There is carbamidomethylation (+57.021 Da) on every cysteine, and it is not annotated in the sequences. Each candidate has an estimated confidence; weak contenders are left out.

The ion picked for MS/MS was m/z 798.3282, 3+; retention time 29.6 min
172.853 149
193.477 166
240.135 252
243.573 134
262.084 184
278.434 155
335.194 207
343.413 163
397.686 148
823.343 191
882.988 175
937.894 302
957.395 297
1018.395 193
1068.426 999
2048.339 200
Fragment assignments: 1068.426 (y18²⁺) | 937.894 (y16²⁺) | 957.395 (y8) | 240.135 (b3-H2O) | 335.194 (y3) | 823.343 (y14²⁺)
Call: GSITCNDDGWSDKPSCYDSTK, fairly high
Mods: only the fixed ones; Elemental formula: C97H145N27O40S2; Intensity explained: 57%; Cleavages seen: 5 of 20; Protein: Cfh protein (Cfhr2l1, Q5FVP9); Location: 249-269; Taxon: Rattus norvegicus; Measured neutral mass: 2391.963 Da; Order not fixed by the main ion series: G1-I3, T4-C5, N6-D7, D8-K13, P14-D18, S19-K21

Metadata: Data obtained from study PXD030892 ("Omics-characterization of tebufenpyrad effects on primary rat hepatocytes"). The sample was obtained from Rattus norvegicus. The sample: treatment: vehicle (DMSO); dose: 0 µM (1% DMSO); time: 24 h. The enzyme used for digestion was trypsin. The mass spectrometer used for acquisition was Q Exactive.